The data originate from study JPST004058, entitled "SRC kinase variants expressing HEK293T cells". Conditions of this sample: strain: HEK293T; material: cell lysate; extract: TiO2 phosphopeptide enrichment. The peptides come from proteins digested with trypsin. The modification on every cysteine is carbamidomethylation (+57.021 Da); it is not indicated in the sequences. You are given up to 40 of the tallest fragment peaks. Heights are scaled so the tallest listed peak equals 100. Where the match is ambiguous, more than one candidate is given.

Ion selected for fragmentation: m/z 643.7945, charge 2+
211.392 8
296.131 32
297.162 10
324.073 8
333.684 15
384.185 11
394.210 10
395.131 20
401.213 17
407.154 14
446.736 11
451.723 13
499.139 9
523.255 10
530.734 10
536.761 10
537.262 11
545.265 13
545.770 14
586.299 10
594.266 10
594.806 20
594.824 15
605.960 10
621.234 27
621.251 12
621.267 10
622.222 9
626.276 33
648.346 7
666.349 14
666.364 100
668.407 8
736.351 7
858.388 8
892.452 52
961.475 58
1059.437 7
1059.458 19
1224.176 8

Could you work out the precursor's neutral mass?
Evaluating 2 × (m/z − 1.00728) gives 1285.574 Da.

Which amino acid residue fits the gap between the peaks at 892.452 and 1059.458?
The interval measures 167.006 and matches serine (S) with phosphorylation, residue mass 166.998.

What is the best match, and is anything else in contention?
1) VQS(+79.97)PEPPAPER - 99%

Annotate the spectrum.
666.364 is y6; 961.475 is y9-H3PO4; 892.452 is y8; 621.234 is b5; 594.806 is prec-H3PO4++; 395.131 is b3; 1059.458 is y9; 401.213 is y3; 333.684 is y6++; 545.770 is y10-H3PO4++ isotope; 545.265 is y10-H3PO4++; 446.736 is y8++; 384.185 is y3-NH3; 594.266 is y10++; 523.255 is b5-H3PO4; 394.210 is b4-H3PO4; 297.162 is b3-H3PO4; 648.346 is y6-H2O

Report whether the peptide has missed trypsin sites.
No missed sites.

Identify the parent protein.
Protein scribble homolog (SCRIB, Q14160), residues 1473 to 1483.

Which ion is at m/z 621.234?
The ion b5 gives the peak at m/z 621.234; it corresponds to the first 5 residues (VQSPE), charge 1+.